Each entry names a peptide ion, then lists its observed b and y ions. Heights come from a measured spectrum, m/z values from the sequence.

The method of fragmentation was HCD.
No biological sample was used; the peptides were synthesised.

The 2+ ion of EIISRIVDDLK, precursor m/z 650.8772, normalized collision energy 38
147.113 → 539 = y1
243.134 → 140 = b2
260.197 → 460 = y2
356.218 → 20 = b3
375.224 → 70 = y3
490.251 → 40 = y4
529.814 → 10 = y9++
586.356 → 20 = y10++
589.319 → 20 = y5
599.351 → 110 = b5
702.403 → 20 = y6
712.435 → 40 = b6
811.504 → 40 = b7
926.531 → 300 = b8
945.536 → 80 = y8
1041.557 → 999 = b9
1058.620 → 120 = y9
1154.642 → 50 = b10
1171.704 → 20 = y10

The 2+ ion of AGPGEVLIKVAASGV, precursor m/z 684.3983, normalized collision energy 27
118.086 → 60 = y1
175.108 → 160 = y2
226.119 → 30 = b3
262.140 → 300 = y3
283.140 → 110 = b4
333.177 → 140 = y4
404.214 → 80 = y5
412.183 → 320 = b5
482.795 → 10 = b10++
503.282 → 70 = y6
511.251 → 290 = b6
518.313 → 30 = b11++
553.832 → 30 = b12++
597.348 → 60 = b13++
620.369 → 999 = y13++
624.335 → 250 = b7
625.859 → 50 = b14++
631.377 → 420 = y7
648.880 → 120 = y14++
737.419 → 280 = b8
744.461 → 400 = y8
857.545 → 609 = y9
865.514 → 40 = b9
956.614 → 400 = y10
964.583 → 120 = b10
1035.620 → 180 = b11
1085.656 → 90 = y11
1106.657 → 170 = b12
1142.678 → 90 = y12
1193.689 → 40 = b13
1239.731 → 10 = y13
1250.710 → 20 = b14

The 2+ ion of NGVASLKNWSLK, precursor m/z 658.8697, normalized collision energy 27
147.113 → 182 = y1
172.072 → 363 = b2
260.197 → 91 = y2
271.140 → 726 = b3
342.177 → 91 = b4
523.803 → 363 = y9++
573.338 → 182 = y10++
601.848 → 182 = y11++
647.351 → 182 = y5
775.446 → 182 = y6
888.530 → 182 = y7
975.562 → 454 = y8
1046.599 → 999 = y9

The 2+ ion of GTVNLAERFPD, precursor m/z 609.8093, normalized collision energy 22
159.076 → 40 = b2
231.098 → 999 = y2
258.145 → 30 = b3
372.188 → 110 = b4
378.166 → 170 = y3
421.230 → 90 = b8++
424.219 → 30 = y7++
481.241 → 90 = y8++
485.272 → 250 = b5
494.764 → 70 = b9++
530.775 → 190 = y9++
534.267 → 220 = y4
543.291 → 160 = b10++
556.309 → 90 = b6
581.299 → 30 = y10++
663.310 → 370 = y5
685.352 → 50 = b7
734.347 → 809 = y6
841.453 → 160 = b8
847.431 → 190 = y7
961.474 → 280 = y8
988.521 → 659 = b9
1060.542 → 30 = y9

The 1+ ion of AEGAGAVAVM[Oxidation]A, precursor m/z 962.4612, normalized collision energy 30
201.087 → 100 = b2
237.090 → 999 = y2
258.108 → 240 = b3
329.146 → 180 = b4
336.159 → 450 = y3
386.167 → 340 = b5
407.196 → 270 = y4
457.204 → 889 = b6
506.264 → 250 = y5
556.273 → 919 = b7
627.310 → 979 = b8
634.323 → 40 = y7
726.378 → 330 = b9
762.381 → 40 = y9
873.413 → 60 = b10

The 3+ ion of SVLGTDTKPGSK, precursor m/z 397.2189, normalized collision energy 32
147.113 → 70 = y1
187.108 → 350 = b2
234.145 → 70 = y2
291.166 → 60 = y3
309.184 → 80 = y6++
366.698 → 80 = y7++
388.219 → 999 = y4
417.222 → 150 = y8++
445.733 → 280 = y9++
502.275 → 90 = y10++
516.314 → 130 = y5
617.362 → 310 = y6
732.389 → 300 = y7
833.436 → 100 = y8
890.458 → 260 = y9

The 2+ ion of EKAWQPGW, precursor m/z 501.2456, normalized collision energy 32
205.097 → 869 = y1
258.145 → 40 = b2
262.119 → 450 = y2
329.182 → 150 = b3
359.171 → 999 = y3
515.261 → 70 = b4
643.320 → 140 = b5
797.394 → 100 = b7
872.441 → 40 = y7

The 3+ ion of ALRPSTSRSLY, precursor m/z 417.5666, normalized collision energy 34
171.118 → 111 = b3++
182.081 → 839 = y1
185.128 → 123 = b2
263.161 → 12 = b5++
295.165 → 37 = y2
341.230 → 382 = b3
435.251 → 666 = b8++
438.282 → 12 = b4
455.735 → 74 = y8++
478.767 → 666 = b9++
525.314 → 160 = b5
533.786 → 913 = y9++
535.309 → 185 = b10++
538.298 → 86 = y4
590.328 → 999 = y10++
625.330 → 444 = y5
713.394 → 25 = b7
726.378 → 160 = y6
813.410 → 74 = y7
910.463 → 173 = y8